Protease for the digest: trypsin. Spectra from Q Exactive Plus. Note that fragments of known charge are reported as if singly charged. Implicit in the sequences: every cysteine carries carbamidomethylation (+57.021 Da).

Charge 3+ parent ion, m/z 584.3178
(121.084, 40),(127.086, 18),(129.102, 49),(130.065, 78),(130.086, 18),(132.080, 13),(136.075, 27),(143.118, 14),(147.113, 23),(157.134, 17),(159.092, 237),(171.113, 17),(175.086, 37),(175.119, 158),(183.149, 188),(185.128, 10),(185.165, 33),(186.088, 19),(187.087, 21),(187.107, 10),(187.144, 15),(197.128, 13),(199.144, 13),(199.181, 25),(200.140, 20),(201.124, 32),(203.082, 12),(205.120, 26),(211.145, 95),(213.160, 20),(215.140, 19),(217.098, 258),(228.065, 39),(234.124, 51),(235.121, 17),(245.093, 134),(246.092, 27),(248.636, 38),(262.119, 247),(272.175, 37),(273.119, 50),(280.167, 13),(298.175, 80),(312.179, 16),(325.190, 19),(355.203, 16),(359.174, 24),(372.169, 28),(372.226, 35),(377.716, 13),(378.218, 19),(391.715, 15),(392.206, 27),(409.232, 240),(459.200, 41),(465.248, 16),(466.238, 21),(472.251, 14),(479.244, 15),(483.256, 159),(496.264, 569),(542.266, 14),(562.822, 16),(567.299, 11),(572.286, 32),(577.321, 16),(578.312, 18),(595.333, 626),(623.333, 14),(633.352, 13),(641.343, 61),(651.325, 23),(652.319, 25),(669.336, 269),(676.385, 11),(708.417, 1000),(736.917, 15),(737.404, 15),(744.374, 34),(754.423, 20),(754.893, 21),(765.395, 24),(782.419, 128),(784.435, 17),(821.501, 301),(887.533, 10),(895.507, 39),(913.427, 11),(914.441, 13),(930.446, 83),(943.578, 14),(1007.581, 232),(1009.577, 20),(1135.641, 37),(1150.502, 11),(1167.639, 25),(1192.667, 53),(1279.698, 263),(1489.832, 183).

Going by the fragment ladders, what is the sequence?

The neutral mass calculated from the precursor m/z 584.3178 and charge 3+ is 1749.932 Da.

Here is the y series, read from the C-terminus and starting from water plus a proton (19.018):
y1 175.119: +156.101 = R
y2 312.179: +137.060 = H
y3 409.232: +97.053 = P
y4 496.264: +87.032 = S
y5 595.333: +99.069 = V
y6 708.417: +113.084 = L/I
y7 821.501: +113.084 = L/I
y8 1007.581: +186.080 = W
y9 1135.641: +128.060 = Q
y10 1192.667: +57.026 = G
y11 1279.698: +87.031 = S
y13 1489.832: +210.134 = perhaps L/I + P (order unknown)
Subtracting the last y ion from MH+: 261.11 = perhaps F + N (order unknown)

b series from the N-terminal end, starting value H+ (1.007):
b2 262.119: +261.112 = perhaps F + N (order unknown)
b3 359.174: +97.055 = P
b? 744.374: +385.200 = residues left unassigned
b? 930.446: +186.072 = W

The complement of y 1279.698 lies 113.07 from b 359.174: L/I

These steps get as far as [261.112 Da]PLSGQWLLVSPHR, leaving the gaps open. Each L may be isoleucine.

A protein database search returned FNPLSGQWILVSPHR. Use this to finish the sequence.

261.112 = FN (calculated 261.111)
The whole peptide comes to 1749.931 Da, against 1749.932 measured.

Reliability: near certain, 99%
Ions assigned: [(175.119, "y1"), (312.179, "y2"), (409.232, "y3"), (205.120, "y3^2+"), (496.264, "y4"), (248.636, "y4^2+"), (595.333, "y5"), (708.417, "y6"), (821.501, "y7"), (1007.581, "y8"), (1135.641, "y9"), (1192.667, "y10"), (1279.698, "y11"), (1489.832, "y13"), (262.119, "b2"), (359.174, "b3"), (744.374, "b7"), (930.446, "b8"), (392.206, "y3-17"), (577.321, "y5-18"), (245.093, "b2-17"), (542.266, "b5-17"), (913.427, "b8-17"), (234.124, "a2"), (578.312, "prec-18^3+"), (183.149, "PL-28 internal"), (185.165, "LV-28 internal"), (186.088, "GQ internal"), (187.107, "VS internal"), (201.124, "LS internal"), (211.145, "PL internal"), (213.160, "LV internal"), (235.121, "PH internal"), (273.119, "SGQ internal"), (280.167, "PLS-18 internal"), (298.175, "PLS internal"), (325.190, "NPL internal"), (372.169, "GQW internal"), (459.200, "SGQW internal"), (483.256, "PLSGQ internal"), (669.336, "PLSGQW internal"), (159.092, "W immonium")]